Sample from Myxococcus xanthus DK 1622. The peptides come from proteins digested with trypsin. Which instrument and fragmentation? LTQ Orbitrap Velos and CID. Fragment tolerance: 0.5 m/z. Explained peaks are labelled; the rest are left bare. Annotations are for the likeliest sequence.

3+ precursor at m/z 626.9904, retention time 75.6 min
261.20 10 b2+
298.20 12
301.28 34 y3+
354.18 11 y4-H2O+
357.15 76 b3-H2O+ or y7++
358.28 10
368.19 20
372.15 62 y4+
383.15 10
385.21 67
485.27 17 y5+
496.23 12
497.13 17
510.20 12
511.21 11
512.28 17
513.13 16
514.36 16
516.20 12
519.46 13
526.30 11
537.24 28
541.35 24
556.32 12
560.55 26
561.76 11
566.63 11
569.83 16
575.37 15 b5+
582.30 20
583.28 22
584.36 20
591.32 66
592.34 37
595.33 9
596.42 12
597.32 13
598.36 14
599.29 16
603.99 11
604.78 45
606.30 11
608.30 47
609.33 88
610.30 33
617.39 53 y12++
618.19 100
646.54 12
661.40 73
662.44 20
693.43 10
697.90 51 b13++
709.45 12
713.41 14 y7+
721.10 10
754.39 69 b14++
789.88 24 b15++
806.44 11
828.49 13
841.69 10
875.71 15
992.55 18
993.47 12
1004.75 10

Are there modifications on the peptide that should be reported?
Negative.

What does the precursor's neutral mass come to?
By the relation M = (m/z − 1.00728) × 3, M is 1877.949 Da.

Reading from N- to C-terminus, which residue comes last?
Lysine (K).

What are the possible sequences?
LFNEAATQYGAEVLAPGK
ID confidence: 99%

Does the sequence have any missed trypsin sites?
Zero missed sites.